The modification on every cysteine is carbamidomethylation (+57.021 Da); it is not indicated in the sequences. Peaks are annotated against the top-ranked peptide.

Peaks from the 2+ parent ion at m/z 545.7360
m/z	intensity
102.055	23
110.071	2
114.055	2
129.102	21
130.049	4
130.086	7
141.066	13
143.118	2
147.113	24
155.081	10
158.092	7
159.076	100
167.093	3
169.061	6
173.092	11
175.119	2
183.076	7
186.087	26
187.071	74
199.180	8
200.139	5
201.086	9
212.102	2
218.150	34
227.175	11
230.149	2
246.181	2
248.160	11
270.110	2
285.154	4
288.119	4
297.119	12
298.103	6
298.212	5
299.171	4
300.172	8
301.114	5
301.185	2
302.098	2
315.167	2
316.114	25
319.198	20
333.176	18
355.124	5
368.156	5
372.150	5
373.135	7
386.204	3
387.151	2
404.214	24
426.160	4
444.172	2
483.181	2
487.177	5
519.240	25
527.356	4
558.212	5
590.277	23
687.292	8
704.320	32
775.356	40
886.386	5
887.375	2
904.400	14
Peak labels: 147.11 (y1); 218.15 (y2); 333.18 (y3); 404.21 (y4); 519.24 (y5); 590.28 (y6); 704.32 (y7); 775.36 (y8); 904.40 (y9); 187.07 (b2); 316.11 (b3); 387.15 (b4); 129.10 (y1-H2O); 130.09 (y1-NH3); 200.14 (y2-H2O); 315.17 (y3-H2O); 386.20 (y4-H2O); 687.29 (y7-NH3); 886.39 (y9-H2O); 887.38 (y9-NH3); 169.06 (b2-H2O); 298.10 (b3-H2O); 483.18 (b5-H2O); 159.08 (a2); 288.12 (a3); 158.09 (int AN-CO); 173.09 (int AE-CO); 183.08 (int AE-H2O); 186.09 (int AN); 201.09 (int AE); 301.11 (int NAD); 302.10 (int DAD); 372.15 (int ANAD); 373.14 (int ADAD); 102.06 (immonium E)
Interpretation: DAEANADADAK
Match probability: 99%
Intensity explained: 79% | Backbone bonds with an ion: 9 of 10 | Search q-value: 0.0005 | Measured neutral mass: 1089.457 Da

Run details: Proteins were proteolysed with trypsin. Fragment spectra were generated by HCD and measured on Q Exactive.